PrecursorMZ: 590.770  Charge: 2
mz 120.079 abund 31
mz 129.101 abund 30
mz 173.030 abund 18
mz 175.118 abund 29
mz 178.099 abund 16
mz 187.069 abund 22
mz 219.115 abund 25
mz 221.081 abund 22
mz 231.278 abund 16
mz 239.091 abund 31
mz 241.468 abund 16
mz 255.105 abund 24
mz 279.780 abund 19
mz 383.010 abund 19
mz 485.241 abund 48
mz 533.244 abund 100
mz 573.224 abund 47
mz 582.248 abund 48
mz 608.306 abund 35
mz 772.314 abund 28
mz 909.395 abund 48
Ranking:
1. DRGEDAAGFSR | 90%
Molecular formula: C47H73N17O19
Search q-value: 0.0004
Peak assignments: y10²⁺ = 533.244, y9 = 909.395, precursor-NH3²⁺ = 582.248, b5 = 573.224, y6 = 608.306, immonium F = 120.079, y1 = 175.118, b8 = 772.314, b2-NH3 = 255.105, int GE = 187.069

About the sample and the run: The specimen is from Arabidopsis thaliana. Protease used: trypsin. The peptide ions were fragmented by HCD; the mass spectrometer was Orbitrap Exploris 480.